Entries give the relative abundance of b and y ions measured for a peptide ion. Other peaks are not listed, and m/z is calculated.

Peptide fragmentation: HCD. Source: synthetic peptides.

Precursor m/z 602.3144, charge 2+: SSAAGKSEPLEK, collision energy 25
147.113 74 y1
175.071 20 b2
246.108 53 b3
276.155 38 y2
317.146 41 b4
374.167 20 b5
408.198 15 b9++
444.245 14 y8++
479.764 64 y9++
486.292 86 y4
502.262 17 b6
515.282 100 y10++
558.798 42 y11++
589.294 12 b7
615.335 12 y5
702.367 84 y6
718.337 66 b8
815.389 39 b9
830.462 19 y7
887.483 95 y8
928.473 40 b10
958.520 44 y9
1029.557 17 y10
1057.516 55 b11

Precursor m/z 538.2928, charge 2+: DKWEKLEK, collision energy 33
147.113 28 y1
244.129 35 b2
276.155 12 y2
389.239 15 y3
416.732 7 y6++
430.208 14 b3
465.240 3 b7++
480.779 65 y7++
517.334 21 y4
559.251 8 b4
646.377 35 y5
687.346 8 b5
800.430 7 b6
832.456 100 y6
929.473 13 b7

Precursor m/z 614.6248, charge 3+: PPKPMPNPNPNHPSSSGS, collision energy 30
106.050 19 y1
163.071 12 y2
195.113 2 b2
250.103 2 y3
323.208 9 b3
381.702 13 b7++
420.261 3 b4
430.228 14 b8++
435.191 10 y9++
487.250 20 b9++
521.220 31 y6
540.739 38 y11++
551.301 12 b5
646.287 3 y13++
658.279 6 y7
661.327 14 b12++
762.397 62 b7
772.322 6 y8
824.381 6 y16++
840.402 5 b16++
868.912 12 b17++
869.375 100 y9
872.907 14 y17++
973.492 9 b9
983.418 9 y10
1080.470 19 y11

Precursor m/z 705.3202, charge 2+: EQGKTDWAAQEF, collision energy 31
166.086 100 y1
258.108 72 b2
295.129 36 y2
423.187 17 y3
458.712 8 b8++
494.225 19 y4
544.273 9 b5
558.259 9 b10++
622.781 9 b11++
845.379 21 b7
916.416 23 b8
987.453 57 b9
1115.512 19 b10
1152.532 17 y10

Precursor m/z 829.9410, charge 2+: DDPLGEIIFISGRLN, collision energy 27
133.061 5 y1
231.061 4 b2
246.145 5 y2
328.114 48 b3
402.246 6 y3
441.198 17 b4
459.267 32 y4
460.272 3 y8++
498.219 23 b5
546.299 76 y5
627.262 66 b6
659.383 44 y6
707.372 2 b13++
714.914 49 y13++
740.346 48 b7
806.452 100 y7
853.430 26 b8
919.536 100 y8
1000.499 13 b9
1032.620 51 y9
1113.583 5 b10
1161.663 18 y10
1218.684 60 y11
1331.768 8 y12
1413.737 4 b13
1428.821 2 y13

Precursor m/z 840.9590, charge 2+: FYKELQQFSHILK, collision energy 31
147.113 24 y1
260.197 41 y2
311.139 17 b2
373.281 23 y3
439.234 13 b3
510.340 17 y4
568.277 56 b4
597.372 27 y5
621.846 7 y10++
654.822 50 b10++
681.361 20 b5
685.893 100 y11++
711.364 28 b11++
744.440 31 y6
767.425 27 y12++
767.906 39 b12++
872.499 32 y7
937.478 10 b7
1000.557 44 y8
1084.546 10 b8
1113.641 61 y9
1171.578 10 b9
1242.684 69 y10
1308.637 14 b10
1370.779 28 y11
1421.721 12 b11
1534.805 4 b12

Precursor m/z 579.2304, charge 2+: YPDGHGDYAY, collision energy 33
182.081 100 y1
253.118 22 y2
261.123 4 b2
371.643 31 b7++
376.150 2 b3
453.175 6 b8++
488.693 3 b9++
497.699 6 y9++
570.231 6 b5
588.230 1 y5
627.252 4 b6
742.279 65 b7
782.310 2 y7
897.337 6 y8
905.342 27 b8
976.380 26 b9
994.390 14 y9